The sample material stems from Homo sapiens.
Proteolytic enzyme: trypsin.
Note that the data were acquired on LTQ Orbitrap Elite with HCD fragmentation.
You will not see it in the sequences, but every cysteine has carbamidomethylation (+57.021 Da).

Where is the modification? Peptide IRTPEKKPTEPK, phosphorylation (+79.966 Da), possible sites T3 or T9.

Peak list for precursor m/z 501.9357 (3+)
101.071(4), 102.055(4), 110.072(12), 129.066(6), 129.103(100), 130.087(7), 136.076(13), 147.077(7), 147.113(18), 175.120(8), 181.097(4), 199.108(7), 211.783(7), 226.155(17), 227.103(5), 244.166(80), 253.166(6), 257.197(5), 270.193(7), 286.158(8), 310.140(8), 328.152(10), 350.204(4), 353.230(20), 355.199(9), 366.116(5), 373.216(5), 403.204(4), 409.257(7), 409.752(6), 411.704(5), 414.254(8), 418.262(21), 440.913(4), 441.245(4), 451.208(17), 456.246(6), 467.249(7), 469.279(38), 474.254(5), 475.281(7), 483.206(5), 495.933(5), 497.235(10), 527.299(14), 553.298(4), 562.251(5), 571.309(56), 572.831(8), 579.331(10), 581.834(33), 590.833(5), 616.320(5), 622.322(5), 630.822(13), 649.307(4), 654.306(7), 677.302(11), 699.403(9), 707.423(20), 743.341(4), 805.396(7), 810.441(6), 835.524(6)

Localization to T3 is in line with b3 at 451.208, y9^2 at 527.299 and y5 at 571.309; localization to T9 is not. So it is T3: IRT[Phospho]PEKKPTEPK.

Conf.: near certain, 99%
Peaks accounted for:
102.06	imm E
129.10	y1-H2O
130.09	y1-NH3
147.11	y1
181.10	internal PT-H2O
199.11	internal PT
226.16	y2-H2O
227.10	internal PE
244.17	y2
253.17	b2-NH3
257.20	internal KK
270.19	b2
286.16	y5^2
310.14	internal PTE-H2O
328.15	internal PTE
350.20	y6^2
353.23	b3-H3PO4
355.20	y3-H2O
403.20	b6^2
414.25	y7^2
418.26	b7-H3PO4^2
451.21	b3
456.25	y4-H2O
467.25	b7^2
469.28	parent-H3PO4^3
474.25	y4
495.93	parent-H2O^3
527.30	y9^2
553.30	y5-H2O
571.31	y5
579.33	b5-H3PO4
581.83	b10-H3PO4^2
630.82	b10^2
649.31	a5
677.30	b5
699.40	y6
707.42	b6-H3PO4
805.40	b6